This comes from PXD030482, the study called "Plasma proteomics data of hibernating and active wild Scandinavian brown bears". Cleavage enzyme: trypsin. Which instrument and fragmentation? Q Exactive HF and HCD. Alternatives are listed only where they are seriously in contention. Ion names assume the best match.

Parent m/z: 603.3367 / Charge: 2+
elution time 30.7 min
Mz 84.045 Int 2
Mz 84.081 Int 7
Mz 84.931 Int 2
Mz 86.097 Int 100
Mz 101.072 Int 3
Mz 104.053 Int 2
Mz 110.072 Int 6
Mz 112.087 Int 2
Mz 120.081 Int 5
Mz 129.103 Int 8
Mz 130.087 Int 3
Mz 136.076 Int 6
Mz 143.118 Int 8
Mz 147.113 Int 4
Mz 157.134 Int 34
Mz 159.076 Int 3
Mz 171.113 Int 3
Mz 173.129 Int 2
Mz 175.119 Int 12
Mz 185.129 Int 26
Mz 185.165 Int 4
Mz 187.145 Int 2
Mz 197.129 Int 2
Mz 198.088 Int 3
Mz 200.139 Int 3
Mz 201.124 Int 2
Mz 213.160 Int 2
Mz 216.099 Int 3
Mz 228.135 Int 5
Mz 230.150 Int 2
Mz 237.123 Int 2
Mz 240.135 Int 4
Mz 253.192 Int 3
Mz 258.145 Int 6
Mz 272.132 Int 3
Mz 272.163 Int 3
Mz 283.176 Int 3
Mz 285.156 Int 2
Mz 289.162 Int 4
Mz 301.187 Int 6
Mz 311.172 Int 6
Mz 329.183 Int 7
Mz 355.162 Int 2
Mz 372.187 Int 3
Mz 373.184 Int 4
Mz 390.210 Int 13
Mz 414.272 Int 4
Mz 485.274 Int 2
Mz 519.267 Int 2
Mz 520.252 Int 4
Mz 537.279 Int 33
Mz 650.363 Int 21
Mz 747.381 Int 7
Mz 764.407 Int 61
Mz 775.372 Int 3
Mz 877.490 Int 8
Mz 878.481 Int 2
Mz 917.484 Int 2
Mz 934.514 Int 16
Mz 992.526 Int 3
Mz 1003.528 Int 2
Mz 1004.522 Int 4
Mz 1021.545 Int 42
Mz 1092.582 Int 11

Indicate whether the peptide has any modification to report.
No.

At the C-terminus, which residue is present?
R (arginine).

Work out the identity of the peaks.
  175.119 y1 +R
  289.162 y2 +N
  390.210 y3 +T
  537.279 y4 +F
  650.363 y5 +L
  764.407 y6 +N
  877.490 y7 +I
  934.514 y8 +G
  1021.545 y9 +S
  1092.582 y10 +A
  185.129 b2 +LA
  272.163 b3 +S
  329.183 b4 +G
  272.132 y2-NH3
  373.184 y3-NH3
  519.267 y4-H2O
  520.252 y4-NH3
  747.381 y6-NH3
  917.484 y8-NH3
  1003.528 y9-H2O
  1004.522 y9-NH3
  311.172 b4-H2O
  157.134 a2
  301.187 a4
  143.118 int(GI-CO)
  159.076 int(AS)
  171.113 int(GI)
  198.088 int(TN-H2O)
  200.139 int(IN-CO)
  216.099 int(TN)
  228.135 int(IN)
  240.135 int(SGI-H2O)
  258.145 int(SGI)
  285.156 int(GIN)
  372.187 int(SGIN)
  86.097 Imm-L/I
  112.087 Imm-R-NH3
  120.081 Imm-F

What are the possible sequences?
{"LASGINLFTNR": "99%"}

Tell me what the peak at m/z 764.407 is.
m/z 764.407 = y6; the last 6 residues (NLFTNR), charge 1+.

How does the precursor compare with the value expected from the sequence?
The calculated m/z comes out at 603.3355, for an error of +2.0 ppm.

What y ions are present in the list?
y1, y2, y3, y4, y5, y6, y7, y8, y9 and y10.

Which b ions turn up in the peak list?
b2, b3 and b4.